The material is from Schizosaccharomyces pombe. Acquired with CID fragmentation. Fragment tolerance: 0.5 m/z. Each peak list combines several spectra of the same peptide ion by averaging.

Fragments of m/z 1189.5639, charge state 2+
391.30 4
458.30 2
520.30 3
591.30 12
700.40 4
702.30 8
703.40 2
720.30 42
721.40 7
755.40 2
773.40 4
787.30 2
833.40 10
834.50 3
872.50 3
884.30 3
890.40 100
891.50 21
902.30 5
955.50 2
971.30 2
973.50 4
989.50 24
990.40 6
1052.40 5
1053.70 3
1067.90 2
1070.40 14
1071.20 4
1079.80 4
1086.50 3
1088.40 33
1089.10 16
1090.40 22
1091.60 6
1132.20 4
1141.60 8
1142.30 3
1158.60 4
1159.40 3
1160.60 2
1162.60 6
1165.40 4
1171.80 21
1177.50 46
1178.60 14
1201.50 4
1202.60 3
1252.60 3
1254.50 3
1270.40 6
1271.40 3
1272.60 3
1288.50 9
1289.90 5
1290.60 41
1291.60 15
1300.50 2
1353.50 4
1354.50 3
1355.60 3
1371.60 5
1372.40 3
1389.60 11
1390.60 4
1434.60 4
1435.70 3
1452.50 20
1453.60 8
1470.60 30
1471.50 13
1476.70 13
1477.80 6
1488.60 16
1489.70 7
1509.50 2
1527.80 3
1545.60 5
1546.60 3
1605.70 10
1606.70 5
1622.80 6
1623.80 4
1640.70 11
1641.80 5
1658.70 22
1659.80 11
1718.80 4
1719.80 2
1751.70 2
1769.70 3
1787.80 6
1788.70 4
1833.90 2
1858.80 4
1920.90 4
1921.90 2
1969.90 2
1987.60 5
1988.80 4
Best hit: DSPSASDIESVLSTVGIEAESER - firm, 99%
Matched intensity: 75% | Bonds covered: 13 of 22 | Protein: Large ribosomal subunit protein P2A (rpp201, P08094) | Protein positions: 16-38 | Residues whose order the peaks leave open: D1-A5, S10-V11, T14-V15, E20-R23
What each peak is:
  890.40 y8+
  1177.50 y11+
  720.30 y6+
  1290.60 y12+
  1088.40 b11+
  1470.60 b15-H2O+
  989.50 y9+ or b10+
  1658.70 b17+
  1090.40 y10+
  891.50 y8+ iso1
  1488.60 b15+
  1291.60 y12+ iso1
  1178.60 y11+ iso1
  1070.40 b11-H2O+
  1476.70 y14+
  1471.50 b15-H2O+ iso1
  591.30 y5+
  1659.80 b17+ iso1
  1640.70 b17-H2O+
  1389.60 b14+ or y13+
  1605.70 y15+
  833.40 y7+
  1288.50 b13+
  702.30 y6-H2O+
  1489.70 b15+ iso1
  721.40 y6+ iso1
  1091.60 y10+ iso1
  1787.80 b18+
  1477.80 y14+ iso1
  902.30 b9+
  1606.70 y15+ iso1
  1545.60 b16+
  1641.80 b17-H2O+ iso1
  1718.80 y16+
  1201.50 b12+
  1920.90 y18+
  1788.70 b18+ iso1
  773.40 b8+
  1858.80 b19+
  884.30 b9-H2O+
  1527.80 b16-H2O+
  1769.70 b18-H2O+
  1546.60 b16+ iso1
  834.50 y7+ iso1
  1202.60 b12+ iso1
  1272.60 y12-H2O+
  520.30 y4+
  1719.80 y16+ iso1
  1833.90 y17+
  971.30 b10-H2O+
  755.40 b8-H2O+
  1921.90 y18+ iso1
  1969.90 b20-H2O+
  703.40 y6-H2O+ iso1